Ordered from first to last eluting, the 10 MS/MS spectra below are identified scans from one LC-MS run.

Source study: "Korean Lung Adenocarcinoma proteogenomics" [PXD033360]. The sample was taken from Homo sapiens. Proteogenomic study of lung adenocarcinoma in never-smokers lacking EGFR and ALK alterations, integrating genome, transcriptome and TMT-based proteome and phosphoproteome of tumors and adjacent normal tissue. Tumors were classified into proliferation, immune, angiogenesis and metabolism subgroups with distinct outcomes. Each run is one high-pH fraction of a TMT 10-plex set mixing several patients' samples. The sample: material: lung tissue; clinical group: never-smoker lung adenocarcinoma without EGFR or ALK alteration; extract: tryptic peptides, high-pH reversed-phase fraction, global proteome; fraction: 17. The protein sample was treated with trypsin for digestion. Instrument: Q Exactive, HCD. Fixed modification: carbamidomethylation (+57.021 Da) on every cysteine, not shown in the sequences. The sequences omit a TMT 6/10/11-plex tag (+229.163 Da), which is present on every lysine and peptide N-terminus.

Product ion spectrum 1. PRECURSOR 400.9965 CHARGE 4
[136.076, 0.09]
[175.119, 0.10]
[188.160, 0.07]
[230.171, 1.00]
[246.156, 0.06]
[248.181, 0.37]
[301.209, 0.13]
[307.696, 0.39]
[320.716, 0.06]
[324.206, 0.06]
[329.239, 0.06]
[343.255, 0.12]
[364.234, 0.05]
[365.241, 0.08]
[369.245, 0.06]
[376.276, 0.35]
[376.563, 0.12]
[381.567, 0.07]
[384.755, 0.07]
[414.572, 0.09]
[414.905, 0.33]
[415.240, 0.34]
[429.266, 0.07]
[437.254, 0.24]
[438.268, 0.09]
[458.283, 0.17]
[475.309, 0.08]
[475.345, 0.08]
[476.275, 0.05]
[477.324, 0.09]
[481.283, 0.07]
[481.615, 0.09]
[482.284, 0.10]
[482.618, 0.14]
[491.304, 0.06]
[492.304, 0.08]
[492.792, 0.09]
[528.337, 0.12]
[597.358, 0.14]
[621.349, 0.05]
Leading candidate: IDRIPERDK as its M+1 isotope (99%)
Peak identities: 230.171: intact tag | 307.696: b3++ | 376.276: y1 | 437.254: y5++ | 458.283: b2 | 597.358: b3-NH3 | 343.255: b1 | 381.567: y7+++ | 246.156: y2++ | 324.206: y3++ | 491.304: y2 | 364.234: b4++

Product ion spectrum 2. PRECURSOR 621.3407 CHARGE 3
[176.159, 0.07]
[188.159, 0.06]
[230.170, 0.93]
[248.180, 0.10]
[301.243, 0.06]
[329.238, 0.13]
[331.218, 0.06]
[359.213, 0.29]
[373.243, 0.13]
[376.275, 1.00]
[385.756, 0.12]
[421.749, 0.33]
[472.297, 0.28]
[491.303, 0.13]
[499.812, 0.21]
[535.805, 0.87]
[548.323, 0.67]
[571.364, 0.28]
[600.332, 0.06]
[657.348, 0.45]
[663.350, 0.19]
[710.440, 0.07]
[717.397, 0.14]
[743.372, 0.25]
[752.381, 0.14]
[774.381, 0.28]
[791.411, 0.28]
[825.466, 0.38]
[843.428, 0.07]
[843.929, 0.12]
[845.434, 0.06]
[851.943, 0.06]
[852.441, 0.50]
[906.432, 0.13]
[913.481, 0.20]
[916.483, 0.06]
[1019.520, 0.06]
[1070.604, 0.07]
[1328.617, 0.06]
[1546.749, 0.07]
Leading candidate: EIVRDLDQDGDK as its M+1 isotope (99%)
Peak identities: 376.275: y1 | 230.170: intact tag | 535.805: b7++ | 548.323: y3 | 657.348: b9++ | 825.466: b5-NH3 | 421.749: b5++ | 359.213: b1 | 472.297: b2 | 791.411: y5 | 571.364: b3 | 774.381: y5-NH3 | 743.372: b11++ | 663.350: y4 | 491.303: y2 | 906.432: y6 | 710.440: b4-NH3 | 1070.604: b7 | 331.218: a1 | 1019.520: y7

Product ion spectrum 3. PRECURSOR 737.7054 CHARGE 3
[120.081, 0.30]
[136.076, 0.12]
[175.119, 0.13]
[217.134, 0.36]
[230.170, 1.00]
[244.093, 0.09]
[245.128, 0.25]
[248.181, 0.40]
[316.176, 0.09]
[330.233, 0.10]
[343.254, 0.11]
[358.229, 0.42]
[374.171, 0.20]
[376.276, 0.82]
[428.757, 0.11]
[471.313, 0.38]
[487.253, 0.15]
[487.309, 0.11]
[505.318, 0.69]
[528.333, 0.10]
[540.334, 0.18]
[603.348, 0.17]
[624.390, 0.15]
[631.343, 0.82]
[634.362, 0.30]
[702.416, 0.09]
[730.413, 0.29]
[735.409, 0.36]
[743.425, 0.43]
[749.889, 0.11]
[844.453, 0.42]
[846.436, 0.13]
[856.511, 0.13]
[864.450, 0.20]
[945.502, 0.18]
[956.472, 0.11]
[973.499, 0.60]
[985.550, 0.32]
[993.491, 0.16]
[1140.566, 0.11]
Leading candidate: QLCVNEPFEETEEK as its M+1 isotope (99%)
Peak identities: 230.170: intact tag | 631.343: b3 | 376.276: y1 | 505.318: y2 | 973.499: b6 | 358.229: b1 | 844.453: b5 | 471.313: b2 | 217.134: internal PF-CO | 735.409: y4 | 120.081: immonium F | 634.362: y3 | 730.413: b4 | 245.128: internal PF | 374.171: internal EPF | 864.450: y5 | 945.502: a6 | 603.348: a3 | 993.491: y6 | 846.436: y5-H2O | 956.472: b6-NH3 | 1140.566: y7 | 487.309: y2-H2O | 330.233: a1 | 702.416: a4 | 244.093: internal NE

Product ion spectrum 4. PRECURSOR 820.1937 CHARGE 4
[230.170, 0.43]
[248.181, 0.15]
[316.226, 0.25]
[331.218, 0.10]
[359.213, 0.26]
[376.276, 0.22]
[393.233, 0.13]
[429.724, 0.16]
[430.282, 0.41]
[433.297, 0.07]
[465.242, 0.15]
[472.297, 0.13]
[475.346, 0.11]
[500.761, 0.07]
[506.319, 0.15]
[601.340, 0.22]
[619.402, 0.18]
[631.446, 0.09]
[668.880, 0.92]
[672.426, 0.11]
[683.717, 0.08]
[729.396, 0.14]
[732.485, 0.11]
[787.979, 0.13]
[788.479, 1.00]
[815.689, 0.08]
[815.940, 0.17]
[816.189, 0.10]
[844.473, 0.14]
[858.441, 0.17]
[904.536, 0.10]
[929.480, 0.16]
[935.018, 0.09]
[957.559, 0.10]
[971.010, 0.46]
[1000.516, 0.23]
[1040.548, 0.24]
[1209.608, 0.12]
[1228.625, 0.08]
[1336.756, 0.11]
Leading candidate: EIEQEAAVELSQLRDPQHDLDRVK as its M+1 isotope (99%)
Peak identities: 668.880: y9++ | 971.010: b15++ | 230.170: intact tag | 430.282: y5++ | 359.213: b1 | 316.226: y3++ | 1000.516: b7 | 601.340: b3 | 376.276: y1 | 815.940: prec-NH3++++ isotope | 858.441: b5 | 929.480: b6 | 729.396: b4 | 472.297: b2 | 1209.608: b19++ | 475.346: y2 | 1336.756: y9 | 816.189: prec-NH3++++ 2nd isotope | 957.559: y6-NH3 | 331.218: a1 | 631.446: y3 | 683.717: y15+++ | 815.689: prec-NH3++++ | 1228.625: b9

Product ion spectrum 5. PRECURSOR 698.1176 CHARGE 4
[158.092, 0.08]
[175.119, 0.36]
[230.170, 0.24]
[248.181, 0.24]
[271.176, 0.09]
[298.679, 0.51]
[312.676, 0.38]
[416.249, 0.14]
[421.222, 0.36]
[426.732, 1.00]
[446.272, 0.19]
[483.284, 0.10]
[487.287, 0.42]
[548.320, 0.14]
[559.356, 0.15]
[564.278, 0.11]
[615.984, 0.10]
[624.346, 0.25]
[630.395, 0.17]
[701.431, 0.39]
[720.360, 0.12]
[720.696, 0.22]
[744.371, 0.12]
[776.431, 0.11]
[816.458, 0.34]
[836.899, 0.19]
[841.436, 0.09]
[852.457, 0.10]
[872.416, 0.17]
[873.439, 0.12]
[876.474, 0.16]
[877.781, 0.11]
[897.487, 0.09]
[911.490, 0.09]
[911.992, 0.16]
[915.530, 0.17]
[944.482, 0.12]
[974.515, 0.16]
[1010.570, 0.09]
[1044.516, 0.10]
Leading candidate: NRPEDYQGGRTGEAIVDAALSALR as its M+1 isotope (90%)
Peak identities: 701.431: y7 | 175.119: y1 | 421.222: b5++ | 816.458: y8 | 230.170: intact tag | 720.696: b18+++ isotope | 836.899: b13-NH3++ | 446.272: y4 | 872.416: b14-NH3++ | 915.530: y9 | 630.395: y6 | 974.515: y19++ | 559.356: y5 | 720.360: b18+++ | 1044.516: b17++ | 483.284: b2-NH3 | 271.176: y2-NH3 | 841.436: b5 | 158.092: y1-NH3

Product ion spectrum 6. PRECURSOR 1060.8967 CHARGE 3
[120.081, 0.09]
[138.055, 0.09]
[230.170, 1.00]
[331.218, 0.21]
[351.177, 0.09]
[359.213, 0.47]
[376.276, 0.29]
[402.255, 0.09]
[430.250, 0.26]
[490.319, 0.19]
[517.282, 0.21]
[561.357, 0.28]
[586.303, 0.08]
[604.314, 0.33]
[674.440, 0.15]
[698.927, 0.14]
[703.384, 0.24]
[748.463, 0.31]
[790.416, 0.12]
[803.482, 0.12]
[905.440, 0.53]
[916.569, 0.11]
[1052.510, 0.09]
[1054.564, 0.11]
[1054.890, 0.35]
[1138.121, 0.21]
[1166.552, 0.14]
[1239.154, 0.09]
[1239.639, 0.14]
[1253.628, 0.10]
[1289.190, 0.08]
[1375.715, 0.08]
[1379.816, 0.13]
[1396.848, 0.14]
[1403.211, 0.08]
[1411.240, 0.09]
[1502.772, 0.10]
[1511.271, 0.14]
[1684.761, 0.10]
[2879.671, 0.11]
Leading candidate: EASSVSDFNQNFEVPNRIIEIANK as its M+1 isotope (99%)
Peak identities: 230.170: intact tag | 905.440: b7 | 359.213: b1 | 1054.890: prec-NH3+++ | 604.314: b4 | 748.463: y11++ | 376.276: y1 | 561.357: y3 | 430.250: b2 | 703.384: b5 | 331.218: a1 | 517.282: b3 | 1138.121: y17++ | 490.319: y2 | 674.440: y4 | 698.927: y10++ | 1166.552: b9 | 1396.848: y10 | 1379.816: y10-NH3 | 790.416: b6 | 803.482: y5 | 1054.564: prec-H2O+++ | 916.569: y6 | 1253.628: b20++ | 1684.761: b13 | 1052.510: b8 | 1411.240: y23++ | 120.081: immonium F | 1239.154: y19++ | 402.255: a2 | 1375.715: y22++ | 586.303: b4-H2O

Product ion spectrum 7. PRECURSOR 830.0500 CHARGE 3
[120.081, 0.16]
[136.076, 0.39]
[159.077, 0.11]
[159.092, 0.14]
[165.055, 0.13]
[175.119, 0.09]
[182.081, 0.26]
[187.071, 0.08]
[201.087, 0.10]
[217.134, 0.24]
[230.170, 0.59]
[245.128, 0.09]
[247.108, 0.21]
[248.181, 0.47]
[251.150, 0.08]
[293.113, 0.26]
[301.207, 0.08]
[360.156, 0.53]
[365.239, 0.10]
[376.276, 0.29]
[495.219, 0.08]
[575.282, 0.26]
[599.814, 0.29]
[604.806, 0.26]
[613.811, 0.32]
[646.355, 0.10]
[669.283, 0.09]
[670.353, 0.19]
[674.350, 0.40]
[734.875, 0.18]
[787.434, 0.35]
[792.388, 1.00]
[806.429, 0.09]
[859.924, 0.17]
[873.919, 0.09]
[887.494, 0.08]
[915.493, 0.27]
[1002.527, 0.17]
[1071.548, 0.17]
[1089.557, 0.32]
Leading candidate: ACNVLQSSHLEDYPFN(+0.98)AEY as its M+1 isotope (85%)
Peak identities: 792.388: b12++ | 230.170: intact tag | 360.156: internal PFN(+0.98) | 674.350: b4 | 136.076: immonium Y | 787.434: b5 | 613.811: b9++ | 1089.557: b8 | 915.493: b6 | 293.113: y2-H2O | 604.806: b9-H2O++ | 182.081: y1 | 575.282: b3 | 217.134: internal PF-CO | 670.353: b10++ | 734.875: b11++ | 1002.527: b7 | 1071.548: b8-H2O | 120.081: immonium F | 159.077: internal N(+0.98)A-CO | 646.355: a4 | 201.087: internal AE | 245.128: internal PF | 873.919: b13++ | 495.219: internal HLED | 251.150: internal HL | 887.494: a6 | 301.207: b1 | 187.071: internal N(+0.98)A

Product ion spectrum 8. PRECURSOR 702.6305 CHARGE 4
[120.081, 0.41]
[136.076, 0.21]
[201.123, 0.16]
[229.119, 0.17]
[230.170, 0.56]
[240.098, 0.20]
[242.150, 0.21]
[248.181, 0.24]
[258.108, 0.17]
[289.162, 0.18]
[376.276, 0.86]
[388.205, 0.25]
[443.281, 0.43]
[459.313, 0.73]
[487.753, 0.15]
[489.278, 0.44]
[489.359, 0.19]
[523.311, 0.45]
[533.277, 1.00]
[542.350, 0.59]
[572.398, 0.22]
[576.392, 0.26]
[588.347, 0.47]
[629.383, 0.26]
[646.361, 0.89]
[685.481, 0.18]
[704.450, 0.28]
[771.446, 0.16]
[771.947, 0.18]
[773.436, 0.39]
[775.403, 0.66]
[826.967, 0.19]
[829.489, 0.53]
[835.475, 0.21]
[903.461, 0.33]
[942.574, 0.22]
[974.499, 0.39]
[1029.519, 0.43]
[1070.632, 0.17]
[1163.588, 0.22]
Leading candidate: SSEIEQAVQSLDRNGVDLLM(+15.99)K as its M+1 isotope (90%)
Peak identities: 533.277: b3 | 646.361: b4 | 376.276: y1 | 459.313: y2-CH4SO | 775.403: b5 | 230.170: intact tag | 523.311: y2 | 1029.519: b17++ | 974.499: b7 | 903.461: b6 | 572.398: y3-CH4SO | 685.481: y4-CH4SO

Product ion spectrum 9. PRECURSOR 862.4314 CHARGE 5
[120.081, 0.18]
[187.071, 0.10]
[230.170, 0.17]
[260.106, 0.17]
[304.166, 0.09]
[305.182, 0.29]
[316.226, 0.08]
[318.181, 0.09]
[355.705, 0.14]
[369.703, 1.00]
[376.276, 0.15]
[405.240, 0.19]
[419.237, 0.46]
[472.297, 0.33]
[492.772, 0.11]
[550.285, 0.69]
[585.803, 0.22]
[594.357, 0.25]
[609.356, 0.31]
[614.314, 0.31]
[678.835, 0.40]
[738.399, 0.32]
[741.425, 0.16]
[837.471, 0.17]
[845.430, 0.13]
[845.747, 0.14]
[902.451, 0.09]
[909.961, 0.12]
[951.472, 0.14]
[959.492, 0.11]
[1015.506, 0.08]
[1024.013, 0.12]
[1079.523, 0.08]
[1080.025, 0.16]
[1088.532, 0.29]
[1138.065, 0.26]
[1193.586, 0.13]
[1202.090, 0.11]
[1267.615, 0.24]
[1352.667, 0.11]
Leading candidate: LEHEVFDAGEVFGIMQVEEVEEEEDEAAREVRK as its M+2 isotope (99%)
Peak identities: 369.703: b4++ | 550.285: b7++ | 419.237: b5++ | 678.835: b10++ | 472.297: b2 | 738.399: b4 | 609.356: b3 | 614.314: b9++ | 1088.532: y16++ | 305.182: b3++ | 1138.065: y17++ | 594.357: y8++ | 1267.615: y19++ | 585.803: b8++ | 120.081: immonium F | 837.471: b5 | 260.106: internal MQ | 230.170: intact tag | 1080.025: y16-NH3++ | 376.276: y1 | 1193.586: y18-NH3++ | 845.430: y12++ | 909.961: y13++ | 1024.013: y15++ | 1352.667: y21++ | 959.492: y14++ | 492.772: b6++ | 1202.090: y18++ | 187.071: internal DA | 304.166: internal VFG | 318.181: internal FGI | 316.226: y3++ | 1015.506: y15-NH3++ | 1079.523: y16-H2O++

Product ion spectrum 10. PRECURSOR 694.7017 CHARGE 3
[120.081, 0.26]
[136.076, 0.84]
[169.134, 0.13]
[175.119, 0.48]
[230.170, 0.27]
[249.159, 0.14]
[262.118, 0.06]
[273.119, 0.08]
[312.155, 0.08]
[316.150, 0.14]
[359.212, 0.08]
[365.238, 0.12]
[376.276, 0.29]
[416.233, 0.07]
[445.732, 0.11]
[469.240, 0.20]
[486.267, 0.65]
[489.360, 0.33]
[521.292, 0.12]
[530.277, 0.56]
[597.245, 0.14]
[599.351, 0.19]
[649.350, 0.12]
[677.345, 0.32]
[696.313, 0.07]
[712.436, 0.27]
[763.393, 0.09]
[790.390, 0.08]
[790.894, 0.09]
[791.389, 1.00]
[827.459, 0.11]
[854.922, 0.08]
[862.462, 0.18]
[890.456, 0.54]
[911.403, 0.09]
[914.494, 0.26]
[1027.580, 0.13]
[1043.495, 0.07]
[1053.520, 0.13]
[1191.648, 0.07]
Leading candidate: EGNFNVYLSDLIPVDR as its M+2 isotope (99%)
Peak identities: 791.389: b5 | 136.076: immonium Y | 486.267: y4 | 530.277: b3 | 890.456: b6 | 175.119: y1 | 677.345: b4 | 712.436: y6 | 230.170: intact tag | 914.494: y8 | 120.081: immonium F | 469.240: y4-NH3 | 599.351: y5 | 862.462: a6 | 316.150: internal LSD | 1053.520: b7 | 1027.580: y9 | 649.350: a4 | 827.459: y7 | 763.393: a5 | 359.212: b1 | 312.155: internal PVD | 273.119: y2-NH3 | 416.233: b2 | 262.118: internal NF